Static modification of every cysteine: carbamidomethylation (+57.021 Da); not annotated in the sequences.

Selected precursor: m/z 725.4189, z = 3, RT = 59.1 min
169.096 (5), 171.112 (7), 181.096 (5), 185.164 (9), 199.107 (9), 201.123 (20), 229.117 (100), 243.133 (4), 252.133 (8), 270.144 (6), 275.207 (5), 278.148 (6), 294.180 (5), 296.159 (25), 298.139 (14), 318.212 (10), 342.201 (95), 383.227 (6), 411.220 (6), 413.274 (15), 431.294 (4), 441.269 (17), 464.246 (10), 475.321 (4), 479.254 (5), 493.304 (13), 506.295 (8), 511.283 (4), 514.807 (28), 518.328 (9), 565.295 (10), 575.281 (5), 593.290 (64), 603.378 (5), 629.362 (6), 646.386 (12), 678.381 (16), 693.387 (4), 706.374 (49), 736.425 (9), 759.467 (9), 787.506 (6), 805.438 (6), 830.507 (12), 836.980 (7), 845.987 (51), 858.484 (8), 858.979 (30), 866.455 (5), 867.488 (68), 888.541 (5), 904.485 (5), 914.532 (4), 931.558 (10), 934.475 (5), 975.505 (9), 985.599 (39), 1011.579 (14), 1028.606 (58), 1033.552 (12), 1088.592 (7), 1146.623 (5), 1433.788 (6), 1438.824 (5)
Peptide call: VELVPPTPAEIPTAIQSLK[+43.0058]K (prob. 0.90)
Modified residues: carbamylation on K19
Chemical formula: C99H168N24O30
Monoisotopic mass: 2173.2358 Da
Error: -0.4 ppm
Share of listed intensity explained: 73%
Bonds covered: 13 of 19
Observed mass: 2173.235 Da
Stretches of unproven order: V1-E2, P5-T7, P8-E10, K19-K20
Labelled peaks: {"318.212": "y2", "431.294": "y3", "518.328": "y4", "646.386": "y5", "759.467": "y6", "830.507": "y7", "931.558": "y8", "1028.606": "y9", "514.807": "y9++", "1438.824": "y13", "867.488": "y16++", "229.117": "b2", "342.201": "b3", "441.269": "b4", "736.425": "b7", "1033.552": "b10", "629.362": "y5-NH3", "914.532": "y8-NH3", "1011.579": "y9-NH3", "506.295": "y9-NH3++", "858.484": "y16-H2O++", "858.979": "y16-NH3++", "201.123": "a2", "413.274": "a4", "169.096": "internal PA", "171.112": "internal PT-CO", "181.096": "internal PT-H2O", "199.107": "internal PT", "243.133": "internal EL", "252.133": "internal TPA-H2O", "270.144": "internal TPA", "278.148": "internal PPT-H2O", "294.180": "internal VPP", "296.159": "internal PPT", "298.139": "internal PAE", "383.227": "internal IPTA", "411.220": "internal PAEI", "464.246": "internal PPTPA", "511.283": "internal PTAIQ", "593.290": "internal PPTPAE"}

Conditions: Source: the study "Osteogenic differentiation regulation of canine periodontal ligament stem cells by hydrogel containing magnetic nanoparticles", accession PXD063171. Sample from Canis lupus lupus. Conditions of this sample: material: periodontal ligament stem cells. The protease here was trypsin. The instrument in this experiment was Q Exactive.